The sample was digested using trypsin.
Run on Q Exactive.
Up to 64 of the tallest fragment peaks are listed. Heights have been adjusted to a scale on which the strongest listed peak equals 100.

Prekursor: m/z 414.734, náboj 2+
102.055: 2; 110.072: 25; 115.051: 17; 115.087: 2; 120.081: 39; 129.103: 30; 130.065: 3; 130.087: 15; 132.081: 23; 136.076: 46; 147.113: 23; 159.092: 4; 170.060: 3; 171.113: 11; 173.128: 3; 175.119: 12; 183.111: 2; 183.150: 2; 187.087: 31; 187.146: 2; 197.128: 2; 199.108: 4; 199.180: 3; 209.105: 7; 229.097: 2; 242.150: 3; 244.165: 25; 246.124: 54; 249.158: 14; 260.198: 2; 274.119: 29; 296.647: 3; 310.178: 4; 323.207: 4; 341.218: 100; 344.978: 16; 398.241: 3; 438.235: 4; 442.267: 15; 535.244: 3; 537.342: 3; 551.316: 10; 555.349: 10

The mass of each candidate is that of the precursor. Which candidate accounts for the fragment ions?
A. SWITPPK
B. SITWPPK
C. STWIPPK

Answer: A
Matched b and y ions per candidate: 6 for A, 3 for B and 3 for C.

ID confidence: 99%
Assignments:
147.113: y1+
244.165: y2+
341.218: y3+
442.267: y4+
555.349: y5+
274.119: b2+
129.103: y1-H2O+
130.087: y1-NH3+
323.207: y3-H2O+
537.342: y5-H2O+
246.124: a2+
171.113: int. TP-CO
199.108: int. TP
159.092: W immonium